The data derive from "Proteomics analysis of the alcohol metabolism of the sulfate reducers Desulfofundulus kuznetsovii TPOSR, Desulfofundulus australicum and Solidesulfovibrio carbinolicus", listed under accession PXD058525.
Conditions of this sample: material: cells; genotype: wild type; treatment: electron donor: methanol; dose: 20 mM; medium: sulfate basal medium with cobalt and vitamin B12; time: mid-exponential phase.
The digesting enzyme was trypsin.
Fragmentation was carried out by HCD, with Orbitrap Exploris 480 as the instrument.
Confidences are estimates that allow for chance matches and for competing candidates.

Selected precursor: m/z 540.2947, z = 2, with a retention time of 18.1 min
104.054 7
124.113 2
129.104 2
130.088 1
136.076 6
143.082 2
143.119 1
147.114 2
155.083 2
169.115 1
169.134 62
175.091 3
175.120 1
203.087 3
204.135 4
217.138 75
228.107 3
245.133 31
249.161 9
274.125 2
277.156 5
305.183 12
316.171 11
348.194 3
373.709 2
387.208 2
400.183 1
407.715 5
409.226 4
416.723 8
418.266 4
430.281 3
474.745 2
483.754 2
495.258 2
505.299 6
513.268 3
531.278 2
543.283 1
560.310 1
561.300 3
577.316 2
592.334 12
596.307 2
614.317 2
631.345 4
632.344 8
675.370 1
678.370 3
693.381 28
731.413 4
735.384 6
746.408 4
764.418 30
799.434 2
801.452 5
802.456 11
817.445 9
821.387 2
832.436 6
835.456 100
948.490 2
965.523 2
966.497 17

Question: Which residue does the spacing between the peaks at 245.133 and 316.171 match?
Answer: The spacing of 71.038 matches alanine (A), whose residue mass is 71.037.

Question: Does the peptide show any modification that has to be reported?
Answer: The answer is no.

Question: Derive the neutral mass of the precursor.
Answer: 1078.575 Da = 2 × (m/z − 1.00728).

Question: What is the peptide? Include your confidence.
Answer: LMAATSSLTGK
Conf.: 99%
Next best: none found

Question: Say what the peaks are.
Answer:
ion	m/z
Imm-M	104.054
y1-H2O+	129.104
y1-NH3+	130.088
int AA	143.082
y1+	147.114
int MA-CO	175.091
int MA	203.087
y2+	204.135
a2+	217.138
b2+	245.133
int MAA	274.125
y3+	305.183
b3+	316.171
y8-H2O++	373.709
b4+	387.208
y9-H2O++	409.226
y4+	418.266
y10-H2O++	474.745
y10++	483.754
y5+	505.299
y6+	592.334
y7-H2O+	675.370
y7+	693.381
y8-H2O+	746.408
y8+	764.418
y9-H2O+	817.445
y9+	835.456
y10-H2O+	948.490
y10+	966.497

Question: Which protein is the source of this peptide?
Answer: FmdB family transcriptional regulator (C3Y92_04235, A0A4P6HQ48, Solidesulfovibrio carbinolicus), residues 38 to 48.

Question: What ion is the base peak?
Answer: m/z 835.456 is assigned as y9+, that is, the last 9 residues (AATSSLTGK), charge 1+.

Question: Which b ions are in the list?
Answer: b2, b3 and b4.